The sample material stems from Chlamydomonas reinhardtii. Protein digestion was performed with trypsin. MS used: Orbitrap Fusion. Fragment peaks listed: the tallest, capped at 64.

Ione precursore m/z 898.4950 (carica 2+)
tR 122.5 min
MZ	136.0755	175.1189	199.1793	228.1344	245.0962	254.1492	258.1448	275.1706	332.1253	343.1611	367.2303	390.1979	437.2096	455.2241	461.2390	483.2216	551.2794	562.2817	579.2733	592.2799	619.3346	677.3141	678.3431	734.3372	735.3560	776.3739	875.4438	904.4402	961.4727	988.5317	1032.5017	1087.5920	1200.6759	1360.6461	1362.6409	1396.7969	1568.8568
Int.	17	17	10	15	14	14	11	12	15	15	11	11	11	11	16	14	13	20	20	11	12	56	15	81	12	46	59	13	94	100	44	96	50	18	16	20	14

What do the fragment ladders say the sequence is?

The uncharged mass of the precursor at m/z 898.4950 (2+) is 1794.975 Da.

Series: y; read from: C-terminus; start: water plus a proton (19.018):
y2 275.1706: +256.1528 = a gap (could be K + Q, in either order)
y3 390.1979: +115.0273 = D
y4 461.2390: +71.0411 = A
y5 562.2817: +101.0427 = T
y6 677.3141: +115.0324 = D
y7 776.3739: +99.0598 = V
y8 875.4438: +99.0699 = V
y9 988.5317: +113.0879 = L/I
y10 1087.5920: +99.0603 = V
y11 1200.6759: +113.0839 = L/I
y13 1396.7969: +196.1210 = a gap (could be P + V, in either order)
y15 1568.8568: +172.0599 = a gap (could be D + G, in either order)
The last y ion falls 227.13 short of MH+, which corresponds to a gap (could be A + R, or L/I + N, or Q + V, in either order)

Stepping through the b ions from the N-terminus, beginning from a proton (1.007):
b2 228.1344: +227.1271 = a gap (could be A + R, or L/I + N, or Q + V, in either order)
b3 343.1611: +115.0267 = D

Between the cleavages of b 343.1611 and y 1396.7969, by the precursor mass: 57.03 = G

Partial sequence: <gap 227.1271>DG<gap 196.1210>LVLVVDTAD<gap 256.1528>. L is written for L/I.

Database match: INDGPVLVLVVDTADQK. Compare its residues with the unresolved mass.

- IN: calculated 227.127, observed 227.1271
- PV: calculated 196.121, observed 196.1210
- QK: calculated 256.154, observed 256.1528
Total: 1794.973 Da calculated, 1794.975 Da from the precursor.

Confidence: 0.99
Ion assignments: {"988.5317": "y9", "1087.5920": "y10", "875.4438": "y8", "677.3141": "y6", "1200.6759": "y11", "776.3739": "y7", "1396.7969": "y13", "579.2733": "b6-NH3", "562.2817": "y5", "461.2390": "y4", "228.1344": "b2", "343.1611": "b3", "1568.8568": "y15", "254.1492": "int. GPV", "275.1706": "y2", "390.1979": "y3", "258.1448": "y2-NH3", "367.2303": "int. GPVL"}